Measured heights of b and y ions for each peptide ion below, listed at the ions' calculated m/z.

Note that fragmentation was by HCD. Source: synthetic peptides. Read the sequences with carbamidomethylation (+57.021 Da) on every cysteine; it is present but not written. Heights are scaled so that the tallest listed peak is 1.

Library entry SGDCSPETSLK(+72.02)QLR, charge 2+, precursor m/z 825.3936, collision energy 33
145.061   0.06 (b2)
175.119   0.84 (y1)
260.088   0.12 (b3)
288.203   0.07 (y2)
616.378   0.09 (y4)
781.878   0.10 (y13++)
816.494   0.10 (y6)
917.541   0.17 (y7)
1143.637   1.00 (y9)
1230.669   0.12 (y10)

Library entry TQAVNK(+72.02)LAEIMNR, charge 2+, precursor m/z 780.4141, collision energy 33
175.119   0.25 (y1)
230.114   0.71 (b2)
289.162   0.05 (y2)
301.151   0.61 (b3)
400.219   0.06 (b4)
414.235   0.06 (b7++)
420.202   0.19 (y3)
533.286   0.23 (y4)
662.329   0.26 (y5)
714.378   0.11 (b6)
733.366   0.66 (y6)
846.450   0.65 (y7)
1046.566   0.30 (y8)
1160.609   1.00 (y9)
1259.678   0.46 (y10)
1271.666   0.04 (b11)
1330.715   0.67 (y11)

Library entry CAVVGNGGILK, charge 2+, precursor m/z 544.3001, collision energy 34
147.113   0.01 (y1)
331.143   0.21 (b3)
430.212   0.01 (b4)
487.233   0.06 (b5)
601.367   0.20 (y6)
658.388   1.00 (y7)
941.487   0.01 (b10)

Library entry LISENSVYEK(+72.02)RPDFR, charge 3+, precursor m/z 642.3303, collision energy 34
175.119   0.14 (y1)
219.111   0.12 (y3++)
227.175   0.13 (b2)
314.207   0.03 (b3)
322.187   0.91 (y2)
445.746   0.07 (y6++)
534.267   0.06 (y4)
591.799   0.05 (y8++)
641.333   0.04 (y9++)
684.849   0.06 (y10++)
741.870   0.17 (y11++)
806.392   0.14 (y12++)
849.908   1.00 (y13++)
890.484   0.02 (y6)
906.450   0.12 (y14++)
906.457   0.12 (b8)
1182.590   0.02 (y8)

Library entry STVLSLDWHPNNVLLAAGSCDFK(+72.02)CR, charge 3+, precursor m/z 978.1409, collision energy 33
175.119   0.42 (y1)
189.087   0.38 (b2)
288.155   1.00 (b3)
401.239   0.41 (b4)
488.271   0.19 (b5)
601.356   0.06 (b6)
682.833   0.26 (b12++)
716.383   0.17 (b7)
732.367   0.55 (b13++)
788.910   0.11 (b14++)
845.452   0.04 (b15++)
902.462   0.08 (b8)
1039.521   0.39 (b9)
1166.534   0.08 (y19++)
1250.616   0.04 (b11)
1364.659   0.30 (b12)
1379.652   0.03 (b24++)
1463.728   0.50 (b13)
1576.812   0.46 (b14)
1682.799   0.05 (y14)
1689.896   0.13 (b15)
1760.933   0.07 (b16)

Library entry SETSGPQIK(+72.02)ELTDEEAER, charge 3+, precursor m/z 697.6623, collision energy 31
175.119   1.00 (y1)
217.082   0.52 (b2)
304.162   0.12 (y2)
318.130   0.02 (b3)
375.199   0.15 (y3)
405.162   0.08 (b4)
462.183   0.03 (b5)
504.241   0.21 (y4)
565.272   0.03 (b10++)
621.814   0.04 (b11++)
633.284   0.15 (y5)
646.304   0.30 (y10++)
687.294   0.03 (b7)
748.311   0.14 (y6)
815.402   0.11 (y13++)
843.913   0.08 (y14++)
849.358   0.53 (y7)
894.413   0.03 (b16++)
937.953   0.04 (y16++)
962.443   0.22 (y8)
1091.485   0.41 (y9)
1291.601   0.02 (y10)

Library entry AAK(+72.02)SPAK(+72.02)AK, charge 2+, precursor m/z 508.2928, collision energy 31
143.081   0.25 (b2)
147.113   0.51 (y1)
218.150   0.12 (y2)
293.682   0.08 (y5++)
337.198   0.04 (y6++)
343.198   0.47 (b3)
418.266   0.18 (y3)
430.230   0.15 (b4)
437.256   0.33 (y7++)
472.774   0.07 (y8++)
489.303   0.08 (y4)
586.356   1.00 (y5)
673.388   0.93 (y6)
869.473   0.01 (b8)
873.504   0.27 (y7)
944.541   0.01 (y8)

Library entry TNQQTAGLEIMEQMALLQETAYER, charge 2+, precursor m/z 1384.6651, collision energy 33
175.119   1.00 (y1)
304.162   0.31 (y2)
639.310   0.37 (y5)
768.352   0.43 (y6)
896.411   0.51 (y7)
1009.495   0.56 (y8)
1122.579   0.82 (y9)
1193.616   0.59 (y10)
1324.657   0.38 (y11)
1712.798   0.49 (y14)

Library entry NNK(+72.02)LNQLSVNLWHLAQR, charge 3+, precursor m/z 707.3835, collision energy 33
175.119   0.34 (y1)
229.093   0.26 (b2)
303.178   0.11 (y2)
312.682   0.07 (y5++)
374.215   0.56 (y3)
405.722   0.08 (y6++)
429.209   1.00 (b3)
487.299   0.59 (y4)
519.286   0.16 (y8++)
612.336   0.28 (y10++)
624.358   0.79 (y5)
668.878   0.26 (y11++)
789.929   0.28 (y13++)
810.437   0.66 (y6)
846.471   0.18 (y14++)
923.521   0.31 (y7)
946.529   0.10 (y15++)
1037.564   0.72 (y8)
1136.632   0.34 (y9)
1223.664   0.77 (y10)
1336.748   0.26 (y11)

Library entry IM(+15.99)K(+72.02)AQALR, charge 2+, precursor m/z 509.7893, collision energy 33
175.119   0.13 (y1)
261.127   0.11 (b2)
288.203   0.04 (y2)
359.240   0.11 (y3)
379.730   0.03 (y6++)
453.247   0.18 (y7++)
461.243   0.07 (b3)
487.299   0.22 (y4)
532.280   0.01 (b4)
558.336   0.55 (y5)
758.452   1.00 (y6)
905.487   0.17 (y7)

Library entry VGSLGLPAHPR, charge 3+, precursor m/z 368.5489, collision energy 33
157.097   0.11 (b2)
175.119   0.27 (y1)
205.119   0.05 (y3++)
240.638   0.03 (y4++)
244.129   0.03 (b3)
272.172   0.28 (y2)
289.164   0.26 (y5++)
345.706   0.01 (y6++)
409.231   0.15 (y3)
480.268   0.17 (y4)
527.319   0.02 (b6)
577.320   1.00 (y5)
624.372   0.07 (b7)
690.405   0.04 (y6)
747.426   0.32 (y7)
860.510   0.02 (y8)

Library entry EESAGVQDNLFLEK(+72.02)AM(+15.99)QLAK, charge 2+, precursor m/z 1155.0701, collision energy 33
147.113   0.24 (y1)
218.150   0.22 (y2)
259.092   0.35 (b2)
331.234   0.42 (y3)
346.124   0.25 (b3)
459.293   0.48 (y4)
474.183   0.45 (b5)
573.251   0.35 (b6)
606.328   0.63 (y5)
677.365   0.78 (y6)
816.337   0.24 (b8)
877.481   0.92 (y7)
1006.524   1.00 (y8)
1119.608   0.79 (y9)
1266.676   0.88 (y10)

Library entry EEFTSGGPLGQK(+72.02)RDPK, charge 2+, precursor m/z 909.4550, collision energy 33
147.113   0.12 (y1)
244.166   1.00 (y2)
259.092   0.15 (b2)
406.161   0.04 (b3)
515.294   0.03 (y4)
656.354   0.03 (y12++)
706.878   0.03 (y13++)
715.410   0.03 (y5)
780.412   0.05 (y14++)
900.490   0.11 (y7)
1110.627   0.13 (y9)
1167.648   0.11 (y10)
1224.670   0.14 (y11)
1311.702   0.17 (y12)
1412.749   0.11 (y13)
1559.818   0.03 (y14)
1574.745   0.83 (b14)

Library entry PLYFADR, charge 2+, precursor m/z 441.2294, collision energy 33
175.119   0.49 (y1)
211.144   0.28 (b2)
290.146   0.04 (y2)
336.161   0.01 (y5++)
361.183   0.09 (y3)
374.207   0.03 (b3)
508.251   0.34 (y4)
671.315   1.00 (y5)
784.399   0.56 (y6)